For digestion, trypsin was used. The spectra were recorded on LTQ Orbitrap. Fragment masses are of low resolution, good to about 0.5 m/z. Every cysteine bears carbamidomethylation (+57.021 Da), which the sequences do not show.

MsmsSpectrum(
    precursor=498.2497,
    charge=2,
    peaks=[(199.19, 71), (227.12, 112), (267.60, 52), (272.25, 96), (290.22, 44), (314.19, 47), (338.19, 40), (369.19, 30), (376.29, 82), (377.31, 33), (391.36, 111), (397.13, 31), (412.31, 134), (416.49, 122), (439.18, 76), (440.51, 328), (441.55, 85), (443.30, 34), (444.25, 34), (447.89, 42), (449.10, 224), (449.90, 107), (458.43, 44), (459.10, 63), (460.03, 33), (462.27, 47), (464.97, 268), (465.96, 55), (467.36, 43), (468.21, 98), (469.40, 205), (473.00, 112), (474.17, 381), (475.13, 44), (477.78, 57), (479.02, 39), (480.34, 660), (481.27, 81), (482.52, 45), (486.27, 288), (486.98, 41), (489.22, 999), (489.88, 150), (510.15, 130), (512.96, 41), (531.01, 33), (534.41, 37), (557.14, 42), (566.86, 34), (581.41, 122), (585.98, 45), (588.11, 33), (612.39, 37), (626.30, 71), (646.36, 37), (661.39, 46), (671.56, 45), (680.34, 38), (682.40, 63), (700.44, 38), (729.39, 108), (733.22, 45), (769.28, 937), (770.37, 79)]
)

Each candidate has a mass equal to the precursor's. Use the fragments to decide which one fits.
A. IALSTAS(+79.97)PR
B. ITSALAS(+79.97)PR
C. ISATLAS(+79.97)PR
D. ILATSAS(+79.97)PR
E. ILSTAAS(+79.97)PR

Option: E; peptide: ILSTAAS(+79.97)PR. Per candidate, the matched b and y ions number 6 for A, 7 for B, 6 for C, 8 for D and 11 for E.

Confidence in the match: almost certain, 99%
Fragment assignments:
* 489.22 = parent-H2O++
* 769.28 = y7
* 486.27 = b5
* 412.31 = y4-H3PO4
* 510.15 = y4
* 227.12 = b2
* 468.21 = b5-H2O
* 272.25 = y2
* 376.29 = y7-H2O++
* 770.37 = y7 iso1
* 439.18 = y3
* 199.19 = a2
* 626.30 = b7-H3PO4
* 314.19 = b3
* 397.13 = b4-H2O